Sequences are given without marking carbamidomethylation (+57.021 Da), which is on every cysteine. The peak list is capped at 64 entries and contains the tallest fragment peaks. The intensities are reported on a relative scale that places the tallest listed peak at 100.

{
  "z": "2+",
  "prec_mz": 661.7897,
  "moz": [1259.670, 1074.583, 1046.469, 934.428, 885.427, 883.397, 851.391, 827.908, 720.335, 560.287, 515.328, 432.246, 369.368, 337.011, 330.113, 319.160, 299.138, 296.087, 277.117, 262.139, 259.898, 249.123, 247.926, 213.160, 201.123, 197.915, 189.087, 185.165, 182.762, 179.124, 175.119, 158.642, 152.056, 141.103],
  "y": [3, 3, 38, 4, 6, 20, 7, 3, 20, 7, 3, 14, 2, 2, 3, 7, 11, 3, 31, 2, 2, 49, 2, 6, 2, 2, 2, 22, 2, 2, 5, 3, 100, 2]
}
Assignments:
262.14	y2 +DK
319.16	y3 +G
432.25	y4 +I
720.34	y6 +CQ
883.40	y7 +Y
1046.47	y8 +Y
277.12	b2 +FE
249.12	a2
Top candidate: FEYYCQIGDK
Match confidence: 0.99
Alternative assignments: n/a
Mods: only the fixed ones
Theoretical neutral mass: 1321.5649 Da
Mass error: -0.0 ppm
Intensity explained: 46%
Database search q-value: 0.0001
Taxon: Caenorhabditis elegans
Residues whose order the peaks leave open: F1-E2, C5-Q6, D9-K10

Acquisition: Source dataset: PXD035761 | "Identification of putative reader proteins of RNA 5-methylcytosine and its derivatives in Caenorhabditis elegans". The sample analysed here came from Caenorhabditis elegans. Protease used: trypsin. Tandem mass spectra were obtained on Q Exactive. Where isotope peaks gave a fragment's charge, it was converted to its singly charged m/z.